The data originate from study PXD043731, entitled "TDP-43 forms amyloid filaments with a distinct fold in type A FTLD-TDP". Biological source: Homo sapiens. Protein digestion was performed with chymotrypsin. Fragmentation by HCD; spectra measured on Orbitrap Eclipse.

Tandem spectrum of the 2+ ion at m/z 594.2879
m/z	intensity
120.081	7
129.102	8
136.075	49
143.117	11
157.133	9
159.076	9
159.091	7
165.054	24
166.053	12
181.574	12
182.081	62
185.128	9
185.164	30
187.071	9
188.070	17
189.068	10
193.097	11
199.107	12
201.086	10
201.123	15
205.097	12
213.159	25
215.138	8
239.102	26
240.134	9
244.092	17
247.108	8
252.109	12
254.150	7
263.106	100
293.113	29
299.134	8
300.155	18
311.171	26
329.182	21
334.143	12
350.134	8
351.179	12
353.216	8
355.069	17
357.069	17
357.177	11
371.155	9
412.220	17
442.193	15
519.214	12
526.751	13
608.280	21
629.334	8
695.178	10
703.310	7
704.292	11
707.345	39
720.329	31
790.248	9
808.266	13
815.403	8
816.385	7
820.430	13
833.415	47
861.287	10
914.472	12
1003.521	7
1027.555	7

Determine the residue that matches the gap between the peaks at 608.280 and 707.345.
With a residue mass of 99.068, valine (V) matches the gap of 99.065.

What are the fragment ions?
136.075 (immonium Y); 182.081 (y1); 239.102 (y2); 252.109 (b2); 300.155 (int LEG); 350.134 (y3-H2O); 351.179 (b3); 357.177 (int VQE); 608.280 (b5); 707.345 (b6); 820.430 (b7)

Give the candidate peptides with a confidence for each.
NHVQEVLEGY
Assignment confidence: 0.99
Could also be: nothing close

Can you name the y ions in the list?
y1 and y2.

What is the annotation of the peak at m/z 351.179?
The peak at m/z 351.179 comes from b3, that is, the first 3 residues (NHV), charge 1+.